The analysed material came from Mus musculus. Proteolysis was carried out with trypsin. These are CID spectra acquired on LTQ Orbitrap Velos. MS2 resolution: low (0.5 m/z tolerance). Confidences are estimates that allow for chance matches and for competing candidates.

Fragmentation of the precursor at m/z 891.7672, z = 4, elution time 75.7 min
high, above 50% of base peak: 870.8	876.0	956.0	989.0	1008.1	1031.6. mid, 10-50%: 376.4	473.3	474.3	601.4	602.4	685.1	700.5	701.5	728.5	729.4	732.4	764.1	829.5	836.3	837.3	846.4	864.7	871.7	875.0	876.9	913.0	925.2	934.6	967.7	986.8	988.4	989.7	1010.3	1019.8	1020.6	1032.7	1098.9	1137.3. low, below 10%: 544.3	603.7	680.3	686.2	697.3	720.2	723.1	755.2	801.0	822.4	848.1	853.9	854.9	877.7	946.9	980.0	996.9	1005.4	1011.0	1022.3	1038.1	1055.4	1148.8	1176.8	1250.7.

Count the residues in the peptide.
Peptide length = 26 residues.

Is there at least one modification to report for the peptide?
Yes, modified as follows: a TMT 6/10/11-plex tag on the N-terminus, a TMT 6/10/11-plex tag on K2, oxidation on M3, a TMT 6/10/11-plex tag on K13 and a TMT 6/10/11-plex tag on K26.

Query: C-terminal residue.
Lysine, i.e. K.

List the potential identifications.
(+229.16)-FK(+229.16)M(+15.99)PSFGVSAPGK(+229.16)PSLEASLEVGAPK(+229.16) (firm)

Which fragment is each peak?
b24+++ = 1031.6, b22+++ = 989.0, b21+++ = 956.0, y16++ or b13++ = 1019.8, y4 = 601.4, y2 = 473.3, b9++ = 728.5, y5 = 700.5, y13++ or b10++ = 764.1, b19+++ = 875.0, y2 isotope = 474.3, y18++ = 1098.9, y6 = 829.5, y1 = 376.4, b8++ = 685.1, y21++ = 1250.7, y16+++ or b13+++ = 680.3, y3 = 544.3, y20++ = 1176.8, b17+++ = 822.4, y17++ = 1055.4

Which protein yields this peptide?
AHNAK nucleoprotein 2 (Ahnak2, A0A7N9VR94), residues 499 to 524.